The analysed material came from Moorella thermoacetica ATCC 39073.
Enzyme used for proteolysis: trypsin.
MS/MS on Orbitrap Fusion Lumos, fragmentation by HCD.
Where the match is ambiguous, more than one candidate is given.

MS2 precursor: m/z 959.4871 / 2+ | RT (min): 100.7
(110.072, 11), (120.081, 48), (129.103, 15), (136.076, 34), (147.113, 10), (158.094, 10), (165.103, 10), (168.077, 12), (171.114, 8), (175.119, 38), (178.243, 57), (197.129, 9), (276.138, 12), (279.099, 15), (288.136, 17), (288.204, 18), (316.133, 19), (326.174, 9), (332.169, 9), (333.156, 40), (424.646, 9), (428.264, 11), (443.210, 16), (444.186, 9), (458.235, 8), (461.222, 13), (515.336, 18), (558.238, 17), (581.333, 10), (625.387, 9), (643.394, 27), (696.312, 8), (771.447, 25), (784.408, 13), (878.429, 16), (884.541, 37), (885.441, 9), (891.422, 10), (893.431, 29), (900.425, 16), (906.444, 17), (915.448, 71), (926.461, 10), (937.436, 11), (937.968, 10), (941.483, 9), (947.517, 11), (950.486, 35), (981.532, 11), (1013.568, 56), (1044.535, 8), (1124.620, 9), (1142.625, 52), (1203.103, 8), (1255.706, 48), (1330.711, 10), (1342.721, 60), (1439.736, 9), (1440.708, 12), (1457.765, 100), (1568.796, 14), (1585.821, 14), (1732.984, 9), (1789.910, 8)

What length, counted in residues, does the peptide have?
16 residues in total.

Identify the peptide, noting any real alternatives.
QGFQN[Deamidated]SLEELQQNILR
Match probability: 99%

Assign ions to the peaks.
1457.765 y12, 1342.721 y11, 1013.568 y8, 1142.625 y9, 120.081 imm(F), 1255.706 y10, 333.156 b3, 175.119 y1, 884.541 y7, 950.486 parent-H2O^2, 643.394 y5, 771.447 y6, 316.133 b3-NH3, 515.336 y4, 288.204 y2, 558.238 b5-H2O, 443.210 b4-H2O, 1568.796 y13-NH3, 1585.821 y13, 784.408 y13-H2O^2, 461.222 b4, 1440.708 y12-NH3, 276.138 FQ internal, 168.077 b2-H2O, 158.094 a2, 1124.620 y9-H2O, 1439.736 y12-H2O, 444.186 b4-NH3, 1789.910 y15

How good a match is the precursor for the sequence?
Theory gives m/z 959.4869; the error is then +0.2 ppm.